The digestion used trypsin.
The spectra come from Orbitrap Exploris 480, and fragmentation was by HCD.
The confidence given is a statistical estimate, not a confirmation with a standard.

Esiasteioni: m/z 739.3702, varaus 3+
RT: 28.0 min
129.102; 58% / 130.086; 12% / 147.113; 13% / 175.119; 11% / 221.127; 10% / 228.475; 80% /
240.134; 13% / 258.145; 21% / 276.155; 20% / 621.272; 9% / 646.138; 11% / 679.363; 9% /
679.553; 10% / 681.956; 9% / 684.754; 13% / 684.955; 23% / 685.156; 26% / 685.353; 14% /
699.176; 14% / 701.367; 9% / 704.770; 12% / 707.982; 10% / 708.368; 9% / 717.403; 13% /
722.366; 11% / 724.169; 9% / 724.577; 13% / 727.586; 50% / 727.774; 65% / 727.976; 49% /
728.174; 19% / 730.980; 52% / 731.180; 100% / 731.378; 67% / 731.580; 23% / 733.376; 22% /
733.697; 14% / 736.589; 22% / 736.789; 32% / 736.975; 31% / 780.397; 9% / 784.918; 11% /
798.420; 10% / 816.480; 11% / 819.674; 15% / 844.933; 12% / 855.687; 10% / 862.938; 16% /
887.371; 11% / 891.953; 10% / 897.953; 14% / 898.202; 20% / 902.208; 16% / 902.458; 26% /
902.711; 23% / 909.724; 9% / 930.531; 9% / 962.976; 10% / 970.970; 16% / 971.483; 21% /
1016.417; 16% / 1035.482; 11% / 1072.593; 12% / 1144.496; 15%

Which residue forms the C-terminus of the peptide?
K, that is, lysine.

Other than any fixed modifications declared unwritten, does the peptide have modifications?
No.

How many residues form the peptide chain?
It has 20 residues.

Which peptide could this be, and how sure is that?
1. TFVRGGVVNAAKEEHETDEK, 0.99

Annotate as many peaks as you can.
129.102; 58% y1-H2O / 130.086; 12% y1-NH3 / 147.113; 13% y1 / 175.119; 11% ? / 221.127; 10% a2 / 228.475; 80% ? /
240.134; 13% ? / 258.145; 21% y2-H2O / 276.155; 20% y2 / 621.272; 9% y5 / 646.138; 11% ? / 679.363; 9% ? /
679.553; 10% ? / 681.956; 9% ? / 684.754; 13% ? / 684.955; 23% ? / 685.156; 26% ? / 685.353; 14% ? /
699.176; 14% ? / 701.367; 9% ? / 704.770; 12% ? / 707.982; 10% ? / 708.368; 9% ? / 717.403; 13% b7 /
722.366; 11% ? / 724.169; 9% ? / 724.577; 13% ? / 727.586; 50% ? / 727.774; 65% ? / 727.976; 49% ? /
728.174; 19% ? / 730.980; 52% ? / 731.180; 100% ? / 731.378; 67% ? / 731.580; 23% ? / 733.376; 22% p-H2O+++ /
733.697; 14% p-NH3+++ / 736.589; 22% ? / 736.789; 32% ? / 736.975; 31% ? / 780.397; 9% ? / 784.918; 11% ? /
798.420; 10% b15++ / 816.480; 11% b8 / 819.674; 15% ? / 844.933; 12% ? / 855.687; 10% ? / 862.938; 16% b16++ /
887.371; 11% y7 / 891.953; 10% ? / 897.953; 14% ? / 898.202; 20% ? / 902.208; 16% ? / 902.458; 26% ? /
902.711; 23% ? / 909.724; 9% ? / 930.531; 9% b9 / 962.976; 10% ? / 970.970; 16% b18++ / 971.483; 21% ? /
1016.417; 16% y8 / 1035.482; 11% b19++ / 1072.593; 12% b11 / 1144.496; 15% y9

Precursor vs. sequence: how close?
Using the theoretical m/z of 739.3696, one obtains an error of +0.8 ppm.

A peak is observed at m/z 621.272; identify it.
Ion: y5. m/z: 621.272. Corresponds to the last 5 residues (ETDEK), charge 1+.